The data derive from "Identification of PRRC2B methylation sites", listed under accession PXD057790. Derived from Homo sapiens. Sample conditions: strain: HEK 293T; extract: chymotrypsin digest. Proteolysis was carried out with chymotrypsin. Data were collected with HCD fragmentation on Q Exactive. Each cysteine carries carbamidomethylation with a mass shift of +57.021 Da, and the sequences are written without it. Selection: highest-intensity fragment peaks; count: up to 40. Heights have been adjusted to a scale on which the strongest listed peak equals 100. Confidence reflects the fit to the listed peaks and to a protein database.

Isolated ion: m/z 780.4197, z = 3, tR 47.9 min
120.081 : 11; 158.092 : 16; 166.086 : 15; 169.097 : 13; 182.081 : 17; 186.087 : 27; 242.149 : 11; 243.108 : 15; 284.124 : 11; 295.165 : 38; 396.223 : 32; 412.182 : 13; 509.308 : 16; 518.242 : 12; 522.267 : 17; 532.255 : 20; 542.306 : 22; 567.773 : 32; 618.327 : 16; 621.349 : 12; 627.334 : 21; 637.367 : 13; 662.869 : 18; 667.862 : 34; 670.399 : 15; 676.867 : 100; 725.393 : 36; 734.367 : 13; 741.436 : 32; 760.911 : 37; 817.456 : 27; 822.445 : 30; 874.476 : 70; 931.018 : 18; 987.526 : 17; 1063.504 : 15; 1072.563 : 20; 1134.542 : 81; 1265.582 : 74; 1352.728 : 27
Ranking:
1. RASNIKAPGEQTVPALNLQNAF - 0.99
PTMs: none | Elemental formula: C102H167N31O32 | Calculated monoisotopic mass: 2338.2393 Da | Mass error: -0.9 ppm | Intensity explained: 63% | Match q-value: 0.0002 | Species: Homo sapiens
Fragment ions: Imm-F at 120.081, b3++ at 158.092, y1 at 166.086, AP internal at 169.097, NA internal at 186.087, LQ internal at 242.149, QN internal at 243.108, PGE internal at 284.124, PALN internal at 396.223, PGEQ internal at 412.182, PALNL internal at 509.308, b5 at 542.306, b12-H2O++ at 618.327, b12++ at 627.334, PALNLQ internal at 637.367, b13-H2O++ at 667.862, b6 at 670.399, b13++ at 676.867, b14++ at 725.393, b7 at 741.436, b15++ at 760.911, b16++ at 817.456, b17++ at 874.476, b18++ at 931.018, y9 at 987.526, b13 at 1352.728